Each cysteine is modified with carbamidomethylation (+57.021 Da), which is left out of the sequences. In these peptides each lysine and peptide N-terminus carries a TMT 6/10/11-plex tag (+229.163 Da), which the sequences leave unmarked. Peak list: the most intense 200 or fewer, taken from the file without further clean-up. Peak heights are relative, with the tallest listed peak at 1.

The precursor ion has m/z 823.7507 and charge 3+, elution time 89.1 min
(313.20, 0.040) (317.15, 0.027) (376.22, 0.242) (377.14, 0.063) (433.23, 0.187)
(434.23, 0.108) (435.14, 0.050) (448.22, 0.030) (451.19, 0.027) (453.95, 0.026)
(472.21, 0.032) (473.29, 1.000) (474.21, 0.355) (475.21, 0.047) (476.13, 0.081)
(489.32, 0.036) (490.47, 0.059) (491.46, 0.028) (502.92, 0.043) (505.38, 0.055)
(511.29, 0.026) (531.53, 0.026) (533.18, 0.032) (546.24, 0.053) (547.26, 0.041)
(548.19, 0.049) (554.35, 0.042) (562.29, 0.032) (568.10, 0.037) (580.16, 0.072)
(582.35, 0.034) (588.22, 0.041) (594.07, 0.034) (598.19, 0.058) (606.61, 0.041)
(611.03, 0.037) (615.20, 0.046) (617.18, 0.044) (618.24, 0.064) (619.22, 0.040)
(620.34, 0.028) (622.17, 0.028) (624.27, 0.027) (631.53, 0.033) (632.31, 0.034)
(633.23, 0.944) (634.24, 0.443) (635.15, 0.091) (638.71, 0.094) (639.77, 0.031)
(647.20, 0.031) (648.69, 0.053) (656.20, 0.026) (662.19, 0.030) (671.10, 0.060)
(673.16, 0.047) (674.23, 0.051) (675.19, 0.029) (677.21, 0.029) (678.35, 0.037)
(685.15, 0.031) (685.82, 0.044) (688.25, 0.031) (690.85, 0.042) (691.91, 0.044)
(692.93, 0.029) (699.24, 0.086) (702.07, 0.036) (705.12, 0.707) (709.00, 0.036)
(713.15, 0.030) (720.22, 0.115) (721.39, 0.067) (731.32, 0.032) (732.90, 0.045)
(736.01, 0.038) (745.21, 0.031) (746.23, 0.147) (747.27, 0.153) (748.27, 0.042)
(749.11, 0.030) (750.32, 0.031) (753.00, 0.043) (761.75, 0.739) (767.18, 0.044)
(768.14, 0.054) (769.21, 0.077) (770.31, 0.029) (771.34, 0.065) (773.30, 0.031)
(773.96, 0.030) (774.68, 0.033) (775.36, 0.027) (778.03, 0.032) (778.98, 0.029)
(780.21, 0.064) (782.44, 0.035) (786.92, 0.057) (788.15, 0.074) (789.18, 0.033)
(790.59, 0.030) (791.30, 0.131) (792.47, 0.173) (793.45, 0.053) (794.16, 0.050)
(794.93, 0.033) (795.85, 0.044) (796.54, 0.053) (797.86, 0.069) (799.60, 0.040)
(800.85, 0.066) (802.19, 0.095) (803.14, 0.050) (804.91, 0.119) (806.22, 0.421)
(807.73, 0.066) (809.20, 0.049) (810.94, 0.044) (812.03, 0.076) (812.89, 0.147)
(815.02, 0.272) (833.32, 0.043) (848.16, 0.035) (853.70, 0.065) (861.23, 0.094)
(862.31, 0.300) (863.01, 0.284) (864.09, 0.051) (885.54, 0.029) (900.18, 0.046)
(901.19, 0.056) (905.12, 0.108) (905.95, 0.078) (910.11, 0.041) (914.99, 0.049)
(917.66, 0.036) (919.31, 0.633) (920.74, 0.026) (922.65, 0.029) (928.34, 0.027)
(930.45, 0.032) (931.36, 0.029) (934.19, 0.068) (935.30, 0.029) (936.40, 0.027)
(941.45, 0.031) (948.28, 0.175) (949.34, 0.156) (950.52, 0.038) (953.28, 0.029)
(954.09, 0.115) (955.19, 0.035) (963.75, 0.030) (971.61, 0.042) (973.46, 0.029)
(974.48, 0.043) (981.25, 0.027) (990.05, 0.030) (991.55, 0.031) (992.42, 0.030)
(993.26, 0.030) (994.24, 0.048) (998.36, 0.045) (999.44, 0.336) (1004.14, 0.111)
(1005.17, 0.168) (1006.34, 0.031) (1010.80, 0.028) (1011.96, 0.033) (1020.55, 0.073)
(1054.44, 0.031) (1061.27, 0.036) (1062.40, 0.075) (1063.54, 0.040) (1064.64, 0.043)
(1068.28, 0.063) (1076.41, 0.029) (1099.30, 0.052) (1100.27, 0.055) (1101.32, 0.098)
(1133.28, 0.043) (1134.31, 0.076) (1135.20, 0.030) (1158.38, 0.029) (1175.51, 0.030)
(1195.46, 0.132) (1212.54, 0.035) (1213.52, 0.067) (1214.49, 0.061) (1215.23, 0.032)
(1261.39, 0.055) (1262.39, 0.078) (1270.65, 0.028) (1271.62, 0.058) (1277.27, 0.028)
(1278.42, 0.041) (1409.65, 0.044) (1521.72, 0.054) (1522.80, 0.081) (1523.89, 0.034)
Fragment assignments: y1 +K 376.22; y2 +P 473.29; y3 +C 633.23; y4 +I 746.23; y5 +D 861.23; y6 +S 948.28; b4 720.22; b5 +A 791.30; b11++ 705.12; b12 +I 1521.72; b12++ 761.75; b13++ +S 804.91; b14++ +D 862.31; b15++ +I 919.31; b16++ +C 999.44; y1 isotope 377.14; y2 isotope 474.21; y3 isotope 634.24; b4 isotope 721.39
Plausible peptides: {"CCGLAGGVEQFISDICPK": 0.99}
Chemical formula: C100[13C]8H175N25[15N]2O32S3
Calculated monoisotopic mass: 2468.2268 Da
Precursor error: +1.4 ppm
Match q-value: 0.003
Protein match: CD9 antigen (CD9, P21926)
Residues: 152-169

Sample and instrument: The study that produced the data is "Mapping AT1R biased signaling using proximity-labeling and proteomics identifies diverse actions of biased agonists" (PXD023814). The sample originates from Homo sapiens. Recorded for this sample: material: cells (streptavidin-enriched proximity-labeled proteins); genotype: doxycycline-inducible AT1R-APEX overexpression; extract: biotin-streptavidin enrichment; method: TMT multiplexed labeling, Orbitrap. The peptides come from proteins digested with trypsin. Frag. method: CID. Expect fragment mass errors of up to 0.5 m/z.